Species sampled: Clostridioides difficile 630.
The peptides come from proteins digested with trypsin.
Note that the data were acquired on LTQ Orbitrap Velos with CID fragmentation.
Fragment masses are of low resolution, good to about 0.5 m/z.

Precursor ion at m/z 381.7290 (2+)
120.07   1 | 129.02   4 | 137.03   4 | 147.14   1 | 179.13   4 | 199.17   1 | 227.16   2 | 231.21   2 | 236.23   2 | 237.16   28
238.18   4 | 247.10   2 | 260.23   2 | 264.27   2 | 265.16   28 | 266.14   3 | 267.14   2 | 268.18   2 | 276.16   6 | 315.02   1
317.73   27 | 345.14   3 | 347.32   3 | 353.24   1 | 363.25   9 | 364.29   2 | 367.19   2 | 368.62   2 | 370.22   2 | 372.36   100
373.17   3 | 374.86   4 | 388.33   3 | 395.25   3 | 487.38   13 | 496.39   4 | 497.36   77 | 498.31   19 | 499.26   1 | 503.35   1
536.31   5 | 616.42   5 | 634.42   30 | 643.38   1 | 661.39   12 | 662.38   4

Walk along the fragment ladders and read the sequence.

With a charge of 2+, the precursor at m/z 381.7290 amounts to 761.443 Da as a neutral molecule.

y ions in order from the C-terminus, measured from water plus a proton (19.018):
y1 147.14: +128.12 = K/Q
y2 260.23: +113.09 = L/I
y3 388.33: +128.10 = K/Q
y4 487.38: +99.05 = V
y5 634.42: +147.04 = F
Between the last y ion and the whole peptide (MH+): 128.03 = maybe K/Q, or A + G; order not shown

b-ion ladder, read starting at the N-terminus, from a single proton (1.007):
b 129.02: +128.01 = maybe K/Q, or A + G; order not shown
b 276.16: +147.14 = F

Combined: <128.01>FV(K/Q)L(K/Q). These steps give only the mass of each gap. L = Leu or Ile.

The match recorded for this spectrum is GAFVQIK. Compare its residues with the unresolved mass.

Gap 128.01 -> GA (128.059)
Its calculated mass is 761.444 Da, and the precursor gives 761.443.

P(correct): 99%
Peak annotations:
y(1)+ 147.14
y(2)+ 260.23
y(3)+ 388.33
y(4)+ 487.38
y(5)+ 634.42
y(5)++ 317.73
b(2)+ 129.02
b(3)+ 276.16
a(4)+ 347.32
precursor-H2O++ 372.36